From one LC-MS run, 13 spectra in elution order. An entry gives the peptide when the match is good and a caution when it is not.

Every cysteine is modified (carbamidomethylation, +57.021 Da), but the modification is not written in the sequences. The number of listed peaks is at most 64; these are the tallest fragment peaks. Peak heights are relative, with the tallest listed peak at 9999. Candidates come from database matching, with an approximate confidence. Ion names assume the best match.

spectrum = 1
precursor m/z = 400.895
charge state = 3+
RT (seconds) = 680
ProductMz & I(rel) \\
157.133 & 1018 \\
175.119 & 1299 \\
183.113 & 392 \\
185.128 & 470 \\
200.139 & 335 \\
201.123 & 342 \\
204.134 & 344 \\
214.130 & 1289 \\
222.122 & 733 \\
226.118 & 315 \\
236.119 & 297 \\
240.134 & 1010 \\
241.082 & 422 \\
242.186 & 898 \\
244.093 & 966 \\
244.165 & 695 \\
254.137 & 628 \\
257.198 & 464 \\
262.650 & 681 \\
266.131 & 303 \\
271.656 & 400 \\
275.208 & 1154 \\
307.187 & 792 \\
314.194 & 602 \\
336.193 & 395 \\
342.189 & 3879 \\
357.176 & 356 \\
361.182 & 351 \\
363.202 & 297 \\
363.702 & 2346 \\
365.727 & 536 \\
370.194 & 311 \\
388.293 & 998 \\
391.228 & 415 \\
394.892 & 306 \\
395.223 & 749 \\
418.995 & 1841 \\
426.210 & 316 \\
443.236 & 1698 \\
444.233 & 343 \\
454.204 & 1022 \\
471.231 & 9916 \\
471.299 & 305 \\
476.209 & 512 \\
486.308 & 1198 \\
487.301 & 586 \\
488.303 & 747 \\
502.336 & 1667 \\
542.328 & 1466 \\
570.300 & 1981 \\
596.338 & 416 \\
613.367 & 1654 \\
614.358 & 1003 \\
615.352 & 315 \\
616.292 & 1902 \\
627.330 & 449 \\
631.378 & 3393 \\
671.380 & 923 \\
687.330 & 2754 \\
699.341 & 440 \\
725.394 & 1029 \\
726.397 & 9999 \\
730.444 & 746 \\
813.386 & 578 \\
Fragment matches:
* 275.208 = y2 +KK
* 388.293 = y3 +L
* 502.336 = y4 +N
* 631.378 = y5 +E
* 730.444 = y6 +V
* 365.727 = y6²⁺
* 214.130 = b2 +RG
* 342.189 = b3 +Q
* 471.231 = b4 +E
* 236.119 = b4²⁺
* 570.300 = b5 +V
* 699.341 = b6 +E
* 813.386 = b7 +N
* 257.198 = y2-H2O
* 613.367 = y5-H2O
* 307.187 = y5-H2O²⁺
* 454.204 = b4-NH3
* 314.194 = a3
* 443.236 = a4
* 394.892 = precursor-H2O³⁺
* 395.223 = precursor-NH3³⁺
* 242.186 = int. LK
* 244.093 = int. EN
* 357.176 = int. QEV
Best match: RGQEVENLKK (very strong)

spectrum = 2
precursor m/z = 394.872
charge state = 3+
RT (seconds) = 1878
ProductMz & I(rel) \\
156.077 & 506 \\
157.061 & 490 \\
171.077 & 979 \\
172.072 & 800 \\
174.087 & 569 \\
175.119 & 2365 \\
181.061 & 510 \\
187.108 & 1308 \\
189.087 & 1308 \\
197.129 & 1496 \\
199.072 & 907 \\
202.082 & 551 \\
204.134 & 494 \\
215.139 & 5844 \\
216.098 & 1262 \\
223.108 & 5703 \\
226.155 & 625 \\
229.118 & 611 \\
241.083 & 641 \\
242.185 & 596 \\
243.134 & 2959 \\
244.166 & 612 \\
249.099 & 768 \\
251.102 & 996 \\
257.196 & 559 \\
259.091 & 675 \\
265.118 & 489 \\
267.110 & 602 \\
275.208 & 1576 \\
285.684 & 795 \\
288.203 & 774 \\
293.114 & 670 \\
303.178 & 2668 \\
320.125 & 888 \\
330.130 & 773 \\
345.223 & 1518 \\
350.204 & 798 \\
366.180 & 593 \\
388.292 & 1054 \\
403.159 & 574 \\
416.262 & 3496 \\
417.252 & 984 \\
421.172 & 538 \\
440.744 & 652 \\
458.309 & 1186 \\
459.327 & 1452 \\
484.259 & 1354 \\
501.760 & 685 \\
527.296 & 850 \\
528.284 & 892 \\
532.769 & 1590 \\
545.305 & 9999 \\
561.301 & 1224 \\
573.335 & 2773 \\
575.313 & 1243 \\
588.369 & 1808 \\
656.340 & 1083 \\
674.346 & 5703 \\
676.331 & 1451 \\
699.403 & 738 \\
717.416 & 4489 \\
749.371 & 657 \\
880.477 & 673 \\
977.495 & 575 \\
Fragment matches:
* 275.208 = y2 +KK
* 388.292 = y3 +L
* 459.327 = y4 +A
* 588.369 = y5 +E
* 717.416 = y6 +E
* 880.477 = y7 +Y
* 440.744 = y7²⁺
* 484.259 = y8²⁺ +S
* 216.098 = b2 +TN
* 257.196 = y2-H2O
* 285.684 = y5-H2O²⁺
* 699.403 = y6-H2O
* 350.204 = y6-H2O²⁺
* 532.769 = y9-NH3²⁺
* 199.072 = b2-NH3
* 330.130 = int. EEA
Best match: TNSYEEALKK (very strong)

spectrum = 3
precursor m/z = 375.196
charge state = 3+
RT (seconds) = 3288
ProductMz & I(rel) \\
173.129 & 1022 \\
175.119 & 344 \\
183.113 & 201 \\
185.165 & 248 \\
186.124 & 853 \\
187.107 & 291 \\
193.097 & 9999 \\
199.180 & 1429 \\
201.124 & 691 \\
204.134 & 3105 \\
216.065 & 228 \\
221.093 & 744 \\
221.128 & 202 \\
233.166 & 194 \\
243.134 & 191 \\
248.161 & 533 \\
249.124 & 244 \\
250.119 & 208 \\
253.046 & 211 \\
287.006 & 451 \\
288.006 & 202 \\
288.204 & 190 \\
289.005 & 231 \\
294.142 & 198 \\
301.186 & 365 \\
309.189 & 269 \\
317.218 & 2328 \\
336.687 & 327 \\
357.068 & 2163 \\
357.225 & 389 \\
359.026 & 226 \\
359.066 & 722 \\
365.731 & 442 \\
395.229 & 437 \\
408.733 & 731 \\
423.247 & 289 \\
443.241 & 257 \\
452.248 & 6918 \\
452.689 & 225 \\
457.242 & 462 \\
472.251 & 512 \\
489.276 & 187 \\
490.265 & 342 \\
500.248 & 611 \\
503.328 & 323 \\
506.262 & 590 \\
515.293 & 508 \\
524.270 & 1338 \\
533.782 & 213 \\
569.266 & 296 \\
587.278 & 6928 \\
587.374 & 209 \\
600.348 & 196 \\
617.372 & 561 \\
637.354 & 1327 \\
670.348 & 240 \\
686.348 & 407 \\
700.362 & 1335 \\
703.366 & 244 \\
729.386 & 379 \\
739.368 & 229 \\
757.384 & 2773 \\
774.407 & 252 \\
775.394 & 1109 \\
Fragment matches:
* 204.134 = y2 +GK
* 317.218 = y3 +L
* 703.366 = y6 +RDD
* 408.733 = y7²⁺ +L
* 452.248 = y8²⁺ +S
* 533.782 = y9²⁺ +Y
* 221.093 = b2 +GY
* 186.124 = y2-H2O
* 187.107 = y2-NH3
* 686.348 = y6-NH3
* 443.241 = y8-H2O²⁺
* 193.097 = a2
* 173.129 = int. SL-CO
* 183.113 = int. SL-H2O
* 201.124 = int. SL
* 357.225 = int. SLR
* 472.251 = int. SLRD
* 500.248 = int. LRDD
Best match: GYSLRDDLGK (very strong)

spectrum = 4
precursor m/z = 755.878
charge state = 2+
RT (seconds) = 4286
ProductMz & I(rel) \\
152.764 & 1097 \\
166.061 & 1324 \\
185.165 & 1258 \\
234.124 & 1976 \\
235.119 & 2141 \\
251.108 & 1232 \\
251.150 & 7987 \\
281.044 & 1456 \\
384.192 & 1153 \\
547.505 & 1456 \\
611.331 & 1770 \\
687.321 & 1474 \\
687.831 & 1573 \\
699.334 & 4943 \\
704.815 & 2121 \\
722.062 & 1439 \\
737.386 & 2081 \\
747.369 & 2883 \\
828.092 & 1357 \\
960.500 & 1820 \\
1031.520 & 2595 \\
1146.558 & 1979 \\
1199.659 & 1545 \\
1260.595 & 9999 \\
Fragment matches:
* 747.369 = y6
* 960.500 = y8 +NV
* 1031.520 = y9 +A
* 1146.558 = y10 +D
* 1260.595 = y11 +N
* 699.334 = y12²⁺ +H
* 251.150 = b2 +LH
Best match: LHNDANVLCLGER (very strong)

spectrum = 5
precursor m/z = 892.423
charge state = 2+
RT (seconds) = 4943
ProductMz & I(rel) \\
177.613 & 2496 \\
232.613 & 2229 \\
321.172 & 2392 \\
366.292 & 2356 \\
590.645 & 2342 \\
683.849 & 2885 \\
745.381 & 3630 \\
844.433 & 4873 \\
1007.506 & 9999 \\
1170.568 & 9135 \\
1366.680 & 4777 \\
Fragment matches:
* 745.381 = y6
* 844.433 = y7 +V
* 1007.506 = y8 +Y
* 1170.568 = y9 +Y
* 1366.680 = y11 +PV
* 683.849 = y11²⁺
Best match: SSENPVYYVQYAHAR (strong)

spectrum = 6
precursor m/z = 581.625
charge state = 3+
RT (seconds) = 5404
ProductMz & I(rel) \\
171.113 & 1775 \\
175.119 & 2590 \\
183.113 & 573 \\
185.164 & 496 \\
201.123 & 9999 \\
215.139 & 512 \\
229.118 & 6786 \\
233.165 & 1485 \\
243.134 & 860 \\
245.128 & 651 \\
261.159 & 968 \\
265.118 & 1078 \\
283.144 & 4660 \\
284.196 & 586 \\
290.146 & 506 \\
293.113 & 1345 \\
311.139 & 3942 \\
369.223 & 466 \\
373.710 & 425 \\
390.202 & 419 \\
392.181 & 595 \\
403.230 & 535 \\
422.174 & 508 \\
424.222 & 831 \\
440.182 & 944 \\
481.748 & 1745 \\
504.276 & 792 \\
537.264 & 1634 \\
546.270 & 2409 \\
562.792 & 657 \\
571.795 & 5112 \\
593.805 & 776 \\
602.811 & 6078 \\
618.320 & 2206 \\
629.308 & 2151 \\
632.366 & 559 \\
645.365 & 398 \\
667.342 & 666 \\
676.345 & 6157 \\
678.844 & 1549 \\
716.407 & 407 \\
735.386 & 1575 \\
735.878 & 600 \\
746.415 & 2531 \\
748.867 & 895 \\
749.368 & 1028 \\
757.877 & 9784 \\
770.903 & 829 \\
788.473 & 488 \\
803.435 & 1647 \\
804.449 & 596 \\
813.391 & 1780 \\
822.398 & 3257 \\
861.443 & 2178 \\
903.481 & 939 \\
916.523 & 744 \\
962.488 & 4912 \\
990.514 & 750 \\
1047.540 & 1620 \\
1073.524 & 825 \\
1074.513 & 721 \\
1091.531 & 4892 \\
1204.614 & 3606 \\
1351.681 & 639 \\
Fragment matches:
* 175.119 = y1 +R
* 290.146 = y2 +D
* 403.230 = y3 +L
* 504.276 = y4 +T
* 618.320 = y5 +N
* 746.415 = y6 +K
* 373.710 = y6²⁺
* 861.443 = y7 +D
* 962.488 = y8 +T
* 481.748 = y8²⁺
* 1091.531 = y9 +E
* 546.270 = y9²⁺
* 1204.614 = y10 +L
* 602.811 = y10²⁺
* 1351.681 = y11 +F
* 676.345 = y11²⁺
* 757.877 = y12²⁺ +Y
* 822.398 = y13²⁺ +E
* 229.118 = b2 +VE
* 392.181 = b3 +Y
* 1073.524 = y9-H2O
* 1074.513 = y9-NH3
* 537.264 = y9-H2O²⁺
* 593.805 = y10-H2O²⁺
* 667.342 = y11-H2O²⁺
* 748.867 = y12-H2O²⁺
* 749.368 = y12-NH3²⁺
* 813.391 = y13-H2O²⁺
* 201.123 = a2
* 215.139 = int. TL
* 233.165 = int. FL-CO
* 243.134 = int. LE
* 261.159 = int. FL
* 265.118 = int. EY-CO
* 283.144 = int. YF-CO
* 293.113 = int. EY
* 311.139 = int. YF
* 390.202 = int. FLE
* 422.174 = int. EYF-H2O
* 424.222 = int. YFL
* 440.182 = int. EYF
Best match: VEYFLETDKNTLDR (very strong)

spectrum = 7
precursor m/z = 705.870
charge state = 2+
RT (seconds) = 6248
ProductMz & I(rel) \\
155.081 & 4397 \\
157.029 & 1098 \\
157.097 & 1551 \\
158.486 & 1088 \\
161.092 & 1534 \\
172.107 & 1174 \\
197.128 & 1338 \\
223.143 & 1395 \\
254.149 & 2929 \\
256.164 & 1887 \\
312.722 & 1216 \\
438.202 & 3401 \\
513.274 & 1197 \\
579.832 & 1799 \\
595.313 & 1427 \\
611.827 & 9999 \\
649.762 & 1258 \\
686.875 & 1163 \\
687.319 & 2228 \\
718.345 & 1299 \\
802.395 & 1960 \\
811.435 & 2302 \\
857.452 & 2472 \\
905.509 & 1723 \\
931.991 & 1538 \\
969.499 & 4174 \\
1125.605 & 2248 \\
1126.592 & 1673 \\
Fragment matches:
* 438.202 = y4
* 811.435 = y7 +FLI
* 969.499 = y9 +GT
* 1125.605 = y11 +GV
* 611.827 = y12²⁺ +P
* 905.509 = y9-CH4SO
* 161.092 = a2
* 254.149 = int. PGV
Best match: STPGVGTFLIGM(+15.99)SK (strong)

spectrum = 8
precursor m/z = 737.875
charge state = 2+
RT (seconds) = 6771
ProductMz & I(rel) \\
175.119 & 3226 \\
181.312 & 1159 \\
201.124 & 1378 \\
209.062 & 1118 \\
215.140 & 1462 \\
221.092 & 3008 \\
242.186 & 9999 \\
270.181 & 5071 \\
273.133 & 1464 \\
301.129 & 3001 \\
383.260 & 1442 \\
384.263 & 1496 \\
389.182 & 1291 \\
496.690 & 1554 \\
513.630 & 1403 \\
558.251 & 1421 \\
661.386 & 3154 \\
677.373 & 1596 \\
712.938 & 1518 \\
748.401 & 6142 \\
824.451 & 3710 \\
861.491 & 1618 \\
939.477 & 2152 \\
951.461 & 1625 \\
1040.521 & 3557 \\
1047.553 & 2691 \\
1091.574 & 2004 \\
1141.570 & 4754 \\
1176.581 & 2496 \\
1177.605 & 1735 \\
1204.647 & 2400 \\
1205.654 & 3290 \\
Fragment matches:
* 661.386 = y7
* 824.451 = y8 +Y
* 939.477 = y9 +D
* 1040.521 = y10 +T
* 1141.570 = y11 +T
* 221.092 = b2 +YG
* 242.186 = y2-H2O
Best match: YGLTTDYSSLGGLK (strong)

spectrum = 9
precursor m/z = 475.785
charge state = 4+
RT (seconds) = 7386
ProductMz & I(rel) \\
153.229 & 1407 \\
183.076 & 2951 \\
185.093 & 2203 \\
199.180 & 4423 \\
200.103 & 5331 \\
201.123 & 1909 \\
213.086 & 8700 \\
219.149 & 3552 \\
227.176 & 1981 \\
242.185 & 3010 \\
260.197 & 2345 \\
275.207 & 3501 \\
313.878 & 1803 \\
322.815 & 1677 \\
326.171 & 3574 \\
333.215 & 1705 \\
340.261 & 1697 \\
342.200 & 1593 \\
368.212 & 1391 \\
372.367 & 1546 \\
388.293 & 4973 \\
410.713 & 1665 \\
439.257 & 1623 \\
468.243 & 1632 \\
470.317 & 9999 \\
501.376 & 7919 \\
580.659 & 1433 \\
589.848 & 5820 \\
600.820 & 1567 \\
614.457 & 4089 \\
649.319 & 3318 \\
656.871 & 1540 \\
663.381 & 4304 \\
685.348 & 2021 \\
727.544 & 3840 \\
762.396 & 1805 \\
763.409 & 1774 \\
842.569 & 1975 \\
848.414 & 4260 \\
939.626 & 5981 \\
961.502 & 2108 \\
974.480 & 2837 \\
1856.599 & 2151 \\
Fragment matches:
* 275.207 = y2 +KK
* 388.293 = y3 +L
* 501.376 = y4 +I
* 614.457 = y5 +L
* 727.544 = y6 +L
* 842.569 = y7 +D
* 939.626 = y8 +P
* 470.317 = y8²⁺
* 313.878 = y8³⁺
* 200.103 = b2 +AQ
* 685.348 = b6
* 848.414 = b7 +Y
* 961.502 = b8 +L
* 183.076 = b2-NH3
* 185.093 = int. PD-CO
* 199.180 = int. LL-CO
* 213.086 = int. PD
* 227.176 = int. LL
* 242.185 = int. LK
* 326.171 = int. LPD
* 340.261 = int. LLI
* 342.200 = int. DLL
* 439.257 = int. LPDL
Best match: AQLDKEYLPDLLILKK (very strong)

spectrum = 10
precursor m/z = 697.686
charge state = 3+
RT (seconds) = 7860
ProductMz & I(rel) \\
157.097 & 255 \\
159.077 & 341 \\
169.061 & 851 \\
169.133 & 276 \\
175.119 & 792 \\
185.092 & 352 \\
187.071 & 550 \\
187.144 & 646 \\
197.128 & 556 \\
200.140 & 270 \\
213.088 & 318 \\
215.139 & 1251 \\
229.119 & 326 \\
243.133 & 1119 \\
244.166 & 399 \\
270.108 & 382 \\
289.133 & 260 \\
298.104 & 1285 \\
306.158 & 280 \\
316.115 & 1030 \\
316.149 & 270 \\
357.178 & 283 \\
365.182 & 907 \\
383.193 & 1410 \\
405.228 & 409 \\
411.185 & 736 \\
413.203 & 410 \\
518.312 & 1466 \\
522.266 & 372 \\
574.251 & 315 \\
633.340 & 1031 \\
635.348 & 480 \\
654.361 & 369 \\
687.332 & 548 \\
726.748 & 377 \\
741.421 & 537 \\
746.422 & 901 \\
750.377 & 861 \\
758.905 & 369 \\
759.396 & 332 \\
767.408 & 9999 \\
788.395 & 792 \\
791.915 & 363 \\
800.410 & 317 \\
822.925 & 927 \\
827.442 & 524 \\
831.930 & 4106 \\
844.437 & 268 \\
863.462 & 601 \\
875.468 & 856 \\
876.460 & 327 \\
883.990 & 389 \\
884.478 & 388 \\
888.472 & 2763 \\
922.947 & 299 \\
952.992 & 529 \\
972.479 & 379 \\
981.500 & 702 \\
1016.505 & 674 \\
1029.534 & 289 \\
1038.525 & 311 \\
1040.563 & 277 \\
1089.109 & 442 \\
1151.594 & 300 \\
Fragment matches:
* 175.119 = y1 +R
* 306.158 = y2 +M
* 405.228 = y3 +V
* 518.312 = y4 +L
* 633.340 = y5 +D
* 746.422 = y6 +L
* 875.468 = y7 +E
* 1038.525 = y8 +Y
* 654.361 = y10²⁺ +RL
* 767.408 = y12²⁺ +PE
* 831.930 = y13²⁺ +E
* 888.472 = y14²⁺ +I
* 952.992 = y15²⁺ +E
* 981.500 = y16²⁺ +G
* 187.071 = b2 +EG
* 316.115 = b3 +E
* 289.133 = y2-NH3
* 822.925 = y13-H2O²⁺
* 169.061 = b2-H2O
* 298.104 = b3-H2O
* 411.185 = b4-H2O
* 159.077 = a2
* 215.139 = int. EI-CO
* 229.119 = int. LD
* 243.133 = int. EI
* 788.395 = int. PERLYE
Best match: EGEIEPERLYELDLVMR (very strong)

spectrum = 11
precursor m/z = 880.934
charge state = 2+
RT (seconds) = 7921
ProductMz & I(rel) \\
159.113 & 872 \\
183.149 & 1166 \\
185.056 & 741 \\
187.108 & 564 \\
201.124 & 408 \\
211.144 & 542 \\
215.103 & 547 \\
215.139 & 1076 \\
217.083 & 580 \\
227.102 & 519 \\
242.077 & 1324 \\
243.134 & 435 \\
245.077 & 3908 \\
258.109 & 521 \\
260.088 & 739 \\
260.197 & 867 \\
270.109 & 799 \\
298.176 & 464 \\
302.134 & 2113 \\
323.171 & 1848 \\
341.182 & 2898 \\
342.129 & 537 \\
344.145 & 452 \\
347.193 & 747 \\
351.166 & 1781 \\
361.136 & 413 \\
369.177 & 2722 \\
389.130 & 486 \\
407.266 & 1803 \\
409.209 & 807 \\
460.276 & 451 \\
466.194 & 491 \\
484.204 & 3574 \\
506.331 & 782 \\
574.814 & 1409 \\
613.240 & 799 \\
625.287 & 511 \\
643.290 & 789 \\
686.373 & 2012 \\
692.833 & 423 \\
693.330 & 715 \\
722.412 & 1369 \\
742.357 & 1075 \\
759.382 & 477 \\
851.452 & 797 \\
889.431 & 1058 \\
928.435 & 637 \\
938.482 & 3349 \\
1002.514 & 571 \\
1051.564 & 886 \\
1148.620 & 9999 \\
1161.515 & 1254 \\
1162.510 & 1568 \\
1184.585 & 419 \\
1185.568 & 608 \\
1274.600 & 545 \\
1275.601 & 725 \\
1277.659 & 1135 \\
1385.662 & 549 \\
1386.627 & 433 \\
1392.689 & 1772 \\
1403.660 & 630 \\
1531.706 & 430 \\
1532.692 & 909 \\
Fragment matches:
* 260.197 = y2 +IK
* 407.266 = y3 +F
* 506.331 = y4 +V
* 722.412 = y6 +SE
* 851.452 = y7 +E
* 938.482 = y8 +S
* 1051.564 = y9 +I
* 1148.620 = y10 +P
* 574.814 = y10²⁺
* 1277.659 = y11 +E
* 1392.689 = y12 +D
* 270.109 = b3 +(-17.03)-QAS
* 369.177 = b4 +V
* 484.204 = b5 +D
* 613.240 = b6 +E
* 351.166 = b4-H2O
* 466.194 = b5-H2O
* 341.182 = a4
* 159.113 = int. SV-CO
* 183.149 = int. PI-CO
* 187.108 = int. SV
* 201.124 = int. IS
* 211.144 = int. PI
* 215.103 = int. VD
* 217.083 = int. SE
* 227.102 = int. EP
* 245.077 = int. DE
* 298.176 = int. PIS
* 302.134 = int. SVD
* 342.129 = int. DEP
* 344.145 = int. VDE
* 643.290 = int. PISESE
Best match: (-17.03)-QASVDEPISESEVFIK (very strong)

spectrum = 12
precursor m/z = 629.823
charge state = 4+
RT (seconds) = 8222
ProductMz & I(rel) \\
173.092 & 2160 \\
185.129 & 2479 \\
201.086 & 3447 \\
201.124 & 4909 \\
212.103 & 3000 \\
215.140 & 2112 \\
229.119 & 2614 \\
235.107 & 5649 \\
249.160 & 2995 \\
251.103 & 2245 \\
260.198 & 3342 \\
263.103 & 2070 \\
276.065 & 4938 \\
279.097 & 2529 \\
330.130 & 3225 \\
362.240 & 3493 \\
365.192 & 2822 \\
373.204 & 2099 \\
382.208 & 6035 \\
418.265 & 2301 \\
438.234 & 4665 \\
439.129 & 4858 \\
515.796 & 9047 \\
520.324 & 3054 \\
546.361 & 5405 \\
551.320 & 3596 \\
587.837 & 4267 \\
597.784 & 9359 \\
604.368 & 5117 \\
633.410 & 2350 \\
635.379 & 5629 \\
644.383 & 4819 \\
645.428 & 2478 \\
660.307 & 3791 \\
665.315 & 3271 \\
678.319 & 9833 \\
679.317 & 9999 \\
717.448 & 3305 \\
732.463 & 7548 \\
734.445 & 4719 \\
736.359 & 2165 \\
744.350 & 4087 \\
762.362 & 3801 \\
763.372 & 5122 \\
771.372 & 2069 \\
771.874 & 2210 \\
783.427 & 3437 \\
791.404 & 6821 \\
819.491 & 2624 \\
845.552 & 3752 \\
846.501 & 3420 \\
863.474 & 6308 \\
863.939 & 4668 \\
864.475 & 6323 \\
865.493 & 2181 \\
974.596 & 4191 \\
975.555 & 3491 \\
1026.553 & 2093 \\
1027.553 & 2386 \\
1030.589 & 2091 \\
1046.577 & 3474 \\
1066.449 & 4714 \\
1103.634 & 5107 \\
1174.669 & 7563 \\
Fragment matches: none made
Best match: unassigned

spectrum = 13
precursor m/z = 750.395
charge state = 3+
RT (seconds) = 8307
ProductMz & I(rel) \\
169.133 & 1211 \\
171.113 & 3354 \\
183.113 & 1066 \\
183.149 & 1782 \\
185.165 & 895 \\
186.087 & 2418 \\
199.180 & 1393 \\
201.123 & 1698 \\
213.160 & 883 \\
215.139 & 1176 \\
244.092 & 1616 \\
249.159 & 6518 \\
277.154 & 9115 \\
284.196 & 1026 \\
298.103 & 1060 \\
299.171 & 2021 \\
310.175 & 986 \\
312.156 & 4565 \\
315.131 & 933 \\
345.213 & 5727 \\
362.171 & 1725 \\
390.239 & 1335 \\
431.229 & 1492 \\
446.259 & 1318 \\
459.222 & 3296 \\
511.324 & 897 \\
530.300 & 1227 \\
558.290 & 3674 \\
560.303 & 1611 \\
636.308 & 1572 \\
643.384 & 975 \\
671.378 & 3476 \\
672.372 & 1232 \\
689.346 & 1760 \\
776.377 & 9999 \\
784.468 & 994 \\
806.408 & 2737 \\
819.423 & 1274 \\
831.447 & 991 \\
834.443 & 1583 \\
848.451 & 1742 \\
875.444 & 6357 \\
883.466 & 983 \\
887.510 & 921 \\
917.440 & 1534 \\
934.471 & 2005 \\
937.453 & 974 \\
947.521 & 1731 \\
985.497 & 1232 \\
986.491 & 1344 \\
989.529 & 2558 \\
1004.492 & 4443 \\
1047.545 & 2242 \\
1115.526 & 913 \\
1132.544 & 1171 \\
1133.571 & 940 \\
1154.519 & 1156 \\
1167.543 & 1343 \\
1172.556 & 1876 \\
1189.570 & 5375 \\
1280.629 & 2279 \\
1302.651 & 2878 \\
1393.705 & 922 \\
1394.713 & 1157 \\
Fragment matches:
* 345.213 = y3 +PTK
* 446.259 = y4 +T
* 560.303 = y5 +N
* 689.346 = y6 +E
* 776.377 = y7 +S
* 875.444 = y8 +V
* 1004.492 = y9 +E
* 1132.544 = y10 +Q
* 1189.570 = y11 +G
* 1302.651 = y12 +I
* 277.154 = b2 +LY
* 390.239 = b3 +L
* 848.451 = b7
* 947.521 = b8 +V
* 1115.526 = y10-NH3
* 249.159 = a2
* 171.113 = int. IG
* 185.165 = int. VI-CO
* 186.087 = int. GQ
* 213.160 = int. VI
* 244.092 = int. EN
* 299.171 = int. IGQ
* 312.156 = int. PVD
* 315.131 = int. GQE
* 362.171 = int. VDF
* 459.222 = int. PVDF
* 558.290 = int. PVDFV
* 671.378 = int. PVDFVI
Best match: LYLPVDFVIGQEVSENTPTK (very strong)

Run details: Source organism: Aquifex aeolicus. Cells lysed, total soluble and membrane proteins solubilised in 5% SDS, trypsin digested on S-Trap micro columns; nano-LC C18 (EASY-spray) on Q Exactive Plus, top-10 data-dependent acquisition, Proteome Discoverer/Sequest search. Sample details: strain: VF5; material: cells; medium: SME mineral medium with H2/CO2 and thiosulfate; time: late exponential phase; extract: soluble fraction. The peptides result from digestion with trypsin. Peptide fragmentation: HCD.